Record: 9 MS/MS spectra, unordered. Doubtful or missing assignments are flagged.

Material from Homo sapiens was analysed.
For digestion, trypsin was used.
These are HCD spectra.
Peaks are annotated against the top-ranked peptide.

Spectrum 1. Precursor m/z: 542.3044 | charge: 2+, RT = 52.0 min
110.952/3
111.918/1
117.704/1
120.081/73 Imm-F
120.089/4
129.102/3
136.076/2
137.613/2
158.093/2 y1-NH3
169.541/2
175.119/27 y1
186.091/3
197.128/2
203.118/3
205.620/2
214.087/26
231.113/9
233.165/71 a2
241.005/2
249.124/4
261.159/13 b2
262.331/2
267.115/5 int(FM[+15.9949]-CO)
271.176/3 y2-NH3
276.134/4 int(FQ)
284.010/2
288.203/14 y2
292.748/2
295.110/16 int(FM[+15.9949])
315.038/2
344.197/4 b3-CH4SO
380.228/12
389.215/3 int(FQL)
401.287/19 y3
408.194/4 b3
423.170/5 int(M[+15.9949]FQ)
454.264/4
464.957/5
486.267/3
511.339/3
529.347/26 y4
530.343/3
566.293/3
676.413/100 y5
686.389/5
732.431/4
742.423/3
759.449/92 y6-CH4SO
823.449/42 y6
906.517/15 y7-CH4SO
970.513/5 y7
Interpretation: LFM[+15.9949]FQLLR, probability 0.90; alternatively IFM[+15.9949]FQLLR, probability 0.10
Mass alone cannot separate the I and L versions.
Mods: oxidation on M3
Error: -0.4 ppm
Order taken from the database: none

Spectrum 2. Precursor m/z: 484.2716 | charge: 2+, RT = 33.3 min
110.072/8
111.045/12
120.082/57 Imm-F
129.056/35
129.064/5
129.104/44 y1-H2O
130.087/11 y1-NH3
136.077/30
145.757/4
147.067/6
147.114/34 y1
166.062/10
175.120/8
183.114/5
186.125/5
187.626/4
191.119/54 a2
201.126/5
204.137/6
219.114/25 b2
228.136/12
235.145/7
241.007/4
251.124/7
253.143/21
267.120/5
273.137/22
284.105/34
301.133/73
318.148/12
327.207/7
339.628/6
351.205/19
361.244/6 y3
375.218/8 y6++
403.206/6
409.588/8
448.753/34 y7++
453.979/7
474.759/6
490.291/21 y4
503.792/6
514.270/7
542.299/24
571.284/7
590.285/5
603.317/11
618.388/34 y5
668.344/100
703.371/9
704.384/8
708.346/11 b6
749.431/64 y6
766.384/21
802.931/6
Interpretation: AFMKETIK, probability 0.99
Mods: none
Error: +8.1 ppm
Protein match: Hyaluronidase-4 (HYAL4, Q2M3T9)
Location: 197-204
Species: Homo sapiens
Order taken from the database: none

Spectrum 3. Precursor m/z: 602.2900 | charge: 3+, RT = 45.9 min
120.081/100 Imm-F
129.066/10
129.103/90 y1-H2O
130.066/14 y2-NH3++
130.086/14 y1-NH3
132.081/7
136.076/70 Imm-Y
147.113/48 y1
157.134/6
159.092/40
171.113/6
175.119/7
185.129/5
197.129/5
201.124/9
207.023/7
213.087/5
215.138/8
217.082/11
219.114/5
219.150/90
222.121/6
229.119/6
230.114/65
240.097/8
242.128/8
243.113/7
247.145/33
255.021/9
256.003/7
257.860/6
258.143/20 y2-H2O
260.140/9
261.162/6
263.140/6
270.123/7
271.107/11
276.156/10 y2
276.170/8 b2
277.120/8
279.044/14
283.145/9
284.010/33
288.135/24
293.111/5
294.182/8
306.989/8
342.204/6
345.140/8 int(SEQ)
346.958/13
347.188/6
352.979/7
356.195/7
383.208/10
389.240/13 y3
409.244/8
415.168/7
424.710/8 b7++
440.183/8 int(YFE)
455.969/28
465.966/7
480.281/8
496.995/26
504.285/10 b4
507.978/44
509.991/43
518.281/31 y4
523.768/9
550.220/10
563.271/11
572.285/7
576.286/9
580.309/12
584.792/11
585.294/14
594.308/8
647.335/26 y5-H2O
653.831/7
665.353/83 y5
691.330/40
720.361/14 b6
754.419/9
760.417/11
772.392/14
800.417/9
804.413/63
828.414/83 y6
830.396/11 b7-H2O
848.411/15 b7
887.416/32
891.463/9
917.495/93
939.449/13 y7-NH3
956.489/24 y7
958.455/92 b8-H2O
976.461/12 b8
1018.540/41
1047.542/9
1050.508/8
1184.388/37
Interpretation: FKVESEQQYFEIEK as its M+1 isotope, probability 0.85
Mods: none
Protein match: Nucleoprotein TPR (TPR, P12270)
Location: 46-59
Species: Homo sapiens
Order taken from the database: F1-K2, V3-E4, S5-E6

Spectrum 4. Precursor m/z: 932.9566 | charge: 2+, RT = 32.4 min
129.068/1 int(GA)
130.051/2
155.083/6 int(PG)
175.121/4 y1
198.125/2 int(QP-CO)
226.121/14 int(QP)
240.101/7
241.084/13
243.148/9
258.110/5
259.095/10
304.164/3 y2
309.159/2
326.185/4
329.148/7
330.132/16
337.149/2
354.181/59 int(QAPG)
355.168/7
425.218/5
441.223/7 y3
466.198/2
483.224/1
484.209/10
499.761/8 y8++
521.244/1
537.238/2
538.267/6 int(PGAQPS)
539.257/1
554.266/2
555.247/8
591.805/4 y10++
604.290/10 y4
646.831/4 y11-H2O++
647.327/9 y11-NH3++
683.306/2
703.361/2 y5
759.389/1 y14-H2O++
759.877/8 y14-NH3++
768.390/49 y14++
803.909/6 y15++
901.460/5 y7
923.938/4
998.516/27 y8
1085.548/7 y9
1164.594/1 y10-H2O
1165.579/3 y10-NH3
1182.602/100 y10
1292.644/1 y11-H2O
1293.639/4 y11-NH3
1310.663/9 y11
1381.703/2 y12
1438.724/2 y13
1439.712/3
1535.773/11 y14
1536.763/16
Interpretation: [+43.0058]-SQAPGAQPSPPTVYHER, probability 0.99
Mods: carbamylation on the N-terminus
Error: +6.6 ppm
Protein match: Josephin-2 (JOSD2, Q8TAC2)
Location: 2-18
Species: Homo sapiens
Order taken from the database: S1-Q2, P11-T12

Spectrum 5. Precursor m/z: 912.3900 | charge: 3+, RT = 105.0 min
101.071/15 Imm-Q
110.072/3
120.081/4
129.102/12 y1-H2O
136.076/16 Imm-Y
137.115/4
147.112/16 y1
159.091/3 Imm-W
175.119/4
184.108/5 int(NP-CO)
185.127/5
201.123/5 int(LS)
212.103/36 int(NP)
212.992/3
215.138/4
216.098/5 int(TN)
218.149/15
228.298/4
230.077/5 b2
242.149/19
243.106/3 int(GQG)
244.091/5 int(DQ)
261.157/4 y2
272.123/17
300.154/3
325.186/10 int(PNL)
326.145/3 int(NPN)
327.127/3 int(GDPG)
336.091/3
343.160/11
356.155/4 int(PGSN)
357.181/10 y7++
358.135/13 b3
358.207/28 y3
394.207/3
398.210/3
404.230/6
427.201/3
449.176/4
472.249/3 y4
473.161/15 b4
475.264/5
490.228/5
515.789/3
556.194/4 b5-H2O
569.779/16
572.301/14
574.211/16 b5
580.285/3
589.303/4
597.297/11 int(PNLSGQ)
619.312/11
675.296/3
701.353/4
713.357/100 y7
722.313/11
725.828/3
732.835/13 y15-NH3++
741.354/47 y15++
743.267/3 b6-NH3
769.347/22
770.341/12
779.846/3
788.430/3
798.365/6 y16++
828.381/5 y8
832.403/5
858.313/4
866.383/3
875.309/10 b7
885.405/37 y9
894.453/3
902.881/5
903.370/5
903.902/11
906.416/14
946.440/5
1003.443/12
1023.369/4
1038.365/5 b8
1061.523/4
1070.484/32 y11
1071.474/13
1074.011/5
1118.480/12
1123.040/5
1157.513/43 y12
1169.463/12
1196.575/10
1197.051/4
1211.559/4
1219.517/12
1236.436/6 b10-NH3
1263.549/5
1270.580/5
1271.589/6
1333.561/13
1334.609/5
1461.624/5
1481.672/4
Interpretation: NDQDTWDYTNPNLSGQGDPGSNPNK as its M+1 isotope, probability 0.45; alternatively NDQDTWDYTN[+0.9840]PNLSGQGDPGSNPNK, probability 0.40
Either deamidation, or the instrument picked a heavier isotope.
Protein match: Heterogeneous nuclear ribonucleoprotein L (HNRNPL, P14866)
Location: 278-302
Species: Homo sapiens

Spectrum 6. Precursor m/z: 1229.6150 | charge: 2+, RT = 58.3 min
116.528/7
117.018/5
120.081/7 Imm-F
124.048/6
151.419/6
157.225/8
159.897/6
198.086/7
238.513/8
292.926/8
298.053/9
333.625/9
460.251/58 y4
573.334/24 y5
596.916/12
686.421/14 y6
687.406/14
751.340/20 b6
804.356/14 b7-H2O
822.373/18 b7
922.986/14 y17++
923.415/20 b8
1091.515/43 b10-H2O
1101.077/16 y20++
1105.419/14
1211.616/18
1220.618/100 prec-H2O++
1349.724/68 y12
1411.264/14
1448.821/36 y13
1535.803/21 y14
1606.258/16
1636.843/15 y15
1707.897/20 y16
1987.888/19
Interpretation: EQLQDHATSVGSFLMQLLGQQK, probability 0.90
Mods: none
Error: -6.8 ppm
Protein match: 5-phosphohydroxy-L-lysine phospho-lyase (PHYKPL, Q8IUZ5)
Location: 330-351
Species: Homo sapiens
Order taken from the database: E1-Q2, L3-D5, G11-Q16, G19-K22

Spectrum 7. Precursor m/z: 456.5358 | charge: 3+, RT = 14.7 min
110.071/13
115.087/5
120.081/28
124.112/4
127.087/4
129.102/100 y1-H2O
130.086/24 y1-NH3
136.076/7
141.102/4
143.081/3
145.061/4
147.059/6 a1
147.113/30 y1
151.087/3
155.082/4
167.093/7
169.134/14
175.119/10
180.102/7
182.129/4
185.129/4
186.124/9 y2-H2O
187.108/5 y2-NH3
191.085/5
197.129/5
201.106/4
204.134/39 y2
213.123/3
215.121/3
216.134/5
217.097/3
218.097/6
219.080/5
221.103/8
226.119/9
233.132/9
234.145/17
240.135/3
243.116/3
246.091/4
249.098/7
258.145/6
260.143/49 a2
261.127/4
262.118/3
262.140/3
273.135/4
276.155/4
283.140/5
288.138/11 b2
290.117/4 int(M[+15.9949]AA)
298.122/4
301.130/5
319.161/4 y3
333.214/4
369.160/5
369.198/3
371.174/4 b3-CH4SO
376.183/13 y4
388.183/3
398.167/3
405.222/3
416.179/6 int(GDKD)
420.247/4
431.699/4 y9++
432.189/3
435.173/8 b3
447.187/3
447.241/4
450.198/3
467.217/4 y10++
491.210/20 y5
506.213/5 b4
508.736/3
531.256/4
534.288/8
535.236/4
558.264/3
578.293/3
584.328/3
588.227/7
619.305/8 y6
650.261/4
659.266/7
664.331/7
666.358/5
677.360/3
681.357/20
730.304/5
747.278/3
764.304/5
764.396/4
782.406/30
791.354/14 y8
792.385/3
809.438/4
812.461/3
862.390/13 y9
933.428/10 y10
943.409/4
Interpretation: [+43.0058]-MLM[+15.9949]AAGDKDGDGK, probability 0.90; alternatively [+43.0058]-M[+15.9949]LMAAGDKDGDGK, probability 0.10
Positional isomers that this scan does not fully resolve.
Mods: carbamylation on the N-terminus and oxidation on M3
Error: -0.1 ppm
Protein match: Parvalbumin alpha (PVALB, P20472)
Location: 85-97
Species: Homo sapiens
Order taken from the database: M1-L2, G6-D7

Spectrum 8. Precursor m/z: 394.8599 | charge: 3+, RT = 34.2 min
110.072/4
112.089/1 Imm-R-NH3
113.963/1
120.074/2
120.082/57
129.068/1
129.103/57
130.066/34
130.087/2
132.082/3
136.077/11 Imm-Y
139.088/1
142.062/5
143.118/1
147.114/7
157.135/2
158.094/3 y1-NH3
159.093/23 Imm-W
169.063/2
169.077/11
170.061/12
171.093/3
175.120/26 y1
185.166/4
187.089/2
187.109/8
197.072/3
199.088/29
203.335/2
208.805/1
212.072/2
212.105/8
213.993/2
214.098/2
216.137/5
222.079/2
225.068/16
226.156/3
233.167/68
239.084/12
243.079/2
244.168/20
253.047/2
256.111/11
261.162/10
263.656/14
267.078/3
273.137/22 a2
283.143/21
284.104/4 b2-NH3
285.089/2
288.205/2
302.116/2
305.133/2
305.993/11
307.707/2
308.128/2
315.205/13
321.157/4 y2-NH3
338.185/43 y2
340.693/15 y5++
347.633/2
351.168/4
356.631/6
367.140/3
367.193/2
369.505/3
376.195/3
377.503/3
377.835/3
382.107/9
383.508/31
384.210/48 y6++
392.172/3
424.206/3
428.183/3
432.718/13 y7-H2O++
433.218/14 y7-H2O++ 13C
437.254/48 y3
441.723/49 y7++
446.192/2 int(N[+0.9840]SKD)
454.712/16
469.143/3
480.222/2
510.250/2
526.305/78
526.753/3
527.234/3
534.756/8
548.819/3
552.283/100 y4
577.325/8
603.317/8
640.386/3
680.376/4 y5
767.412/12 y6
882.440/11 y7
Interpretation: NWN[+0.9840]SKDVYR, probability 0.99
Mods: deamidation on N3
Error: +9.6 ppm
Protein match: Hyaluronidase-4 (HYAL4, Q2M3T9)
Location: 156-164
Species: Homo sapiens
Order taken from the database: N1-W2

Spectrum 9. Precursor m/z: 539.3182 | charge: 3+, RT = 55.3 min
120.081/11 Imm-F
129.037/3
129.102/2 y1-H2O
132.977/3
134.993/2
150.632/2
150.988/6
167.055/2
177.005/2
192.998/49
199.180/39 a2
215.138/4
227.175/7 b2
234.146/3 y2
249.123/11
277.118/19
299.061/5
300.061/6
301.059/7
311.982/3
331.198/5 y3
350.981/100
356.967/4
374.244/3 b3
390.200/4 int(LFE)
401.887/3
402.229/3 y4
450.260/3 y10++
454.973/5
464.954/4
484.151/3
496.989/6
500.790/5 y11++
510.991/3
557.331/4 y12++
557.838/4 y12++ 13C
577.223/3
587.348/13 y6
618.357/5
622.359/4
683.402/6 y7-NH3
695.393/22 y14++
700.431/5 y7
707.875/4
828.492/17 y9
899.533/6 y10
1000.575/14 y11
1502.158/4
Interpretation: ILFEITAGALGKAPSK, probability 0.99
Mods: none
Error: -1.1 ppm
Protein match: Charged multivesicular body protein 3 (CHMP3, Q9Y3E7)
Location: 168-183
Species: Homo sapiens
Order taken from the database: G8-A9, G11-K12, S15-K16